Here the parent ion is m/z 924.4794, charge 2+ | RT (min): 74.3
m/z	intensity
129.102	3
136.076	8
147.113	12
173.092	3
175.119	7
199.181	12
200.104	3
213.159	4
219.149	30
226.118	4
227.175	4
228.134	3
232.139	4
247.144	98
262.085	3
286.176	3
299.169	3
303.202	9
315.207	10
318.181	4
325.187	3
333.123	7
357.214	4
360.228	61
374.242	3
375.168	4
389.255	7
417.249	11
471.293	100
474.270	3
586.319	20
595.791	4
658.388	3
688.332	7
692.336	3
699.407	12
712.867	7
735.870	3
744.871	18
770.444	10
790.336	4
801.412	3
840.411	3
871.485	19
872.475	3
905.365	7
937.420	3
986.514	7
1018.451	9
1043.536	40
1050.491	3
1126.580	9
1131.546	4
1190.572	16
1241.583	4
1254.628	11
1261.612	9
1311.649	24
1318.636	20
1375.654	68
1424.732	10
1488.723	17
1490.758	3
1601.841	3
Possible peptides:
1) FVILGGAM[Oxidation]GDTALDPAGVK [99%]
Precursor mass error: -3.0 ppm; Share of listed intensity explained: 87%; From protein: Large ribosomal subunit protein uL10 (rplJ, A1B013); Location: 103-121; Species: Paracoccus denitrificans; Order taken from the database: F1-V2, G17-V18
What each peak is: y1-H2O = 129.102, y1 = 147.113, TA internal = 173.092, IL-CO internal = 199.181, VI internal = 213.159, a2 = 219.149, PAG internal = 226.118, IL internal = 227.175, LGG internal = 228.134, b2 = 247.144, y3-NH3 = 286.176, LGGA internal = 299.169, y3 = 303.202, PAGV internal = 325.187, GGAM[Oxidation] internal = 333.123, y4-NH3 = 357.214, b3 = 360.228, y4 = 374.242, y5 = 471.293, y6 = 586.319, y12(2+) = 595.791, b7 = 658.388, y15(2+) = 688.332, y7 = 699.407, y16-CH4SO(2+) = 712.867, y16-H2O(2+) = 735.870, y16(2+) = 744.871, y8 = 770.444, y17(2+) = 801.412, y9 = 871.485, y10 = 986.514, y11 = 1043.536, y12-CH4SO = 1126.580, b12-H2O = 1131.546, y12 = 1190.572, y14-CH4SO = 1254.628, y13 = 1261.612, y15-CH4SO = 1311.649, y14 = 1318.636, y15 = 1375.654, y16-CH4SO = 1424.732, y16 = 1488.723, y17 = 1601.841

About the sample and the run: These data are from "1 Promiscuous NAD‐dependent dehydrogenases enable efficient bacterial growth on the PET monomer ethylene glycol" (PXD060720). The origin of the sample is Paracoccus denitrificans SD1. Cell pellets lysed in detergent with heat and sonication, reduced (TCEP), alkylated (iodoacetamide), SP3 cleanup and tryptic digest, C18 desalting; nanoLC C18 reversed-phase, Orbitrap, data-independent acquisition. Recorded for this sample: material: cells. The proteins underwent trypsin digestion. Acquisition: HCD on Orbitrap Exploris 480.